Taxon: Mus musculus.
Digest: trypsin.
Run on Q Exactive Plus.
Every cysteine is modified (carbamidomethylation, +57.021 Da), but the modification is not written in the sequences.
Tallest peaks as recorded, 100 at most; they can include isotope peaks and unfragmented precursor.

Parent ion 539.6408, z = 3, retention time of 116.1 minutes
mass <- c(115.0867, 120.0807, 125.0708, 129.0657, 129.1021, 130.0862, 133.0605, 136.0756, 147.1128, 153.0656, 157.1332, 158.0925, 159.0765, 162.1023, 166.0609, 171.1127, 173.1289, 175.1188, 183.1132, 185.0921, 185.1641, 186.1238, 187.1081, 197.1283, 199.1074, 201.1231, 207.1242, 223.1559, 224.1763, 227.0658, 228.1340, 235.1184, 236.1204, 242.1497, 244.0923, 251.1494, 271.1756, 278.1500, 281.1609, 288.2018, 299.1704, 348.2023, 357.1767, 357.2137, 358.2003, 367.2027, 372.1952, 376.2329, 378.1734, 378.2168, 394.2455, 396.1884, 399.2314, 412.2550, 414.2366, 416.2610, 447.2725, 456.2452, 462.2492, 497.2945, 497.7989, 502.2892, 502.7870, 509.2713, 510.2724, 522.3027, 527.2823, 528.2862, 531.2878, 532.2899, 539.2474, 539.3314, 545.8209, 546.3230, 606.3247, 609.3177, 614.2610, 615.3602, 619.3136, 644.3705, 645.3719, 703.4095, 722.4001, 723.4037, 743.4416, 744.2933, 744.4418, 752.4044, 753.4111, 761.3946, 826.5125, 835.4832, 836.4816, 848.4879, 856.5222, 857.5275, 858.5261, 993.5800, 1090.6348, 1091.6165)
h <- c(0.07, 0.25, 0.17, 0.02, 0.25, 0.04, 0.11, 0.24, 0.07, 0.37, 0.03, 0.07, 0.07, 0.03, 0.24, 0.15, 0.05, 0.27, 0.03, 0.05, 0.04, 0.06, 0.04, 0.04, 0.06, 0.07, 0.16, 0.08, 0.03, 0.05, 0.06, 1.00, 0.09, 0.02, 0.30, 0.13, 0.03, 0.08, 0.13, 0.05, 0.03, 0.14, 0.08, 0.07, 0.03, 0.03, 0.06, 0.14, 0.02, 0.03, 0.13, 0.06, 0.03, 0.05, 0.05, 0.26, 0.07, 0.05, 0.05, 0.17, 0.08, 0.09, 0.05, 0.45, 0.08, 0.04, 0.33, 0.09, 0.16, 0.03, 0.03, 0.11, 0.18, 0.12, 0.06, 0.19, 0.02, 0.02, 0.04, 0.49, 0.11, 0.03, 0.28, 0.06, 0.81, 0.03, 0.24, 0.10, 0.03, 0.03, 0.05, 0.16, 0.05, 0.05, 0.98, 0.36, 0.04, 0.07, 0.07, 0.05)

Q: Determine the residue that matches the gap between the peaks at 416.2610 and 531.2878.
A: Here the gap is 115.0268, a match for aspartate (D) with its residue mass of 115.0269.

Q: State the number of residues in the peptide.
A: It contains 14 residues.

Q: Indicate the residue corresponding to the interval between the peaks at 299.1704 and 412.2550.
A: The difference is 113.0846, which corresponds to leucine or isoleucine (L/I), residue mass 113.0841.

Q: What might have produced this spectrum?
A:
* (+42.01)-AGKLDPHLVLDQLR: 85%

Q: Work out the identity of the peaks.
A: 175.1188 (y1+); 288.2018 (y2+); 416.2610 (y3+); 531.2878 (y4+); 644.3705 (y5+); 743.4416 (y6+); 856.5222 (y7+); 993.5800 (y8+); 497.2945 (y8++); 1090.6348 (y9+); 545.8209 (y9++); 299.1704 (b3+); 412.2550 (b4+); 527.2823 (b5+); 761.3946 (b7+); 158.0925 (y1-NH3+); 399.2314 (y3-NH3+); 153.0656 (b2-H2O+); 281.1609 (b3-H2O+); 394.2455 (b4-H2O+); 509.2713 (b5-H2O+); 606.3247 (b6-H2O+); 372.1952 (b7-H2O++); 271.1756 (a3+); 186.1238 (internal-GK); 207.1242 (internal-PH-CO); 223.1559 (internal-HL-CO); 235.1184 (internal-PH); 242.1497 (internal-QL); 244.0923 (internal-DQ); 251.1494 (internal-HL); 348.2023 (internal-PHL); 357.1767 (internal-LDQ); 357.2137 (internal-KLD); 414.2366 (internal-GKLD); 447.2725 (internal-PHLV); 456.2452 (internal-VLDQ); 236.1204 (internal-PH M+1); 497.7989 (y8++ M+1); 510.2724 (b5-H2O+ M+1); 528.2862 (b5+ M+1); 532.2899 (y4+ M+1); 546.3230 (y9++ M+1); 645.3719 (y5+ M+1); 744.4418 (y6+ M+1); 857.5275 (y7+ M+1); 858.5261 (y7+ M+2)